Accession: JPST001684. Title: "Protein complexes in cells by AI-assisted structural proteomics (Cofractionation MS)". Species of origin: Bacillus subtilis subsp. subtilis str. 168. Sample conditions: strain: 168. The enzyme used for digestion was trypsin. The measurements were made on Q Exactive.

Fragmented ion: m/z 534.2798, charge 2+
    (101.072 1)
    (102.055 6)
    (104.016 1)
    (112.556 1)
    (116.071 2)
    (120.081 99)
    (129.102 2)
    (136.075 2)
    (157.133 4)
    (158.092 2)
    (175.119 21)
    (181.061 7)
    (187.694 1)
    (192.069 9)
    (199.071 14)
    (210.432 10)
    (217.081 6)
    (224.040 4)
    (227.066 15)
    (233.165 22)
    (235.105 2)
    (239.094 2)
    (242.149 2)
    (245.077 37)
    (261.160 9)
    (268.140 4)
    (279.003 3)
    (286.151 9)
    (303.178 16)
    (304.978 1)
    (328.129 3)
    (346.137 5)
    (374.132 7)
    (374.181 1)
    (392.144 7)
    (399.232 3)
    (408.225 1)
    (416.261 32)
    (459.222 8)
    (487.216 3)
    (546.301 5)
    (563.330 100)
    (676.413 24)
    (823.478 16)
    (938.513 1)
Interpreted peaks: 101.072 imm(Q); 102.055 a1; 120.081 imm(F); 158.092 y1-NH3; 175.119 y1; 217.081 a2; 227.066 b2-H2O; 233.165 int FI-CO; 242.149 int LQ; 245.077 b2; 261.160 int FI; 286.151 y2-NH3; 303.178 y2; 374.132 b3-H2O; 392.144 b3; 399.232 y3-NH3; 408.225 int FIF; 416.261 y3; 487.216 b4-H2O; 546.301 y4-NH3; 563.330 y4; 676.413 y5; 823.478 y6; 938.513 y7
Candidates, best first:
1. EDFIFLQR - 99%
Modified residues: none; Calculated mass: 1066.5447 Da; Precursor mass error: +0.3 ppm; Intensity explained: 83%; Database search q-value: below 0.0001; Protein's organism: Bacillus subtilis; Neutral mass: 1066.545 Da; Order taken from the database: none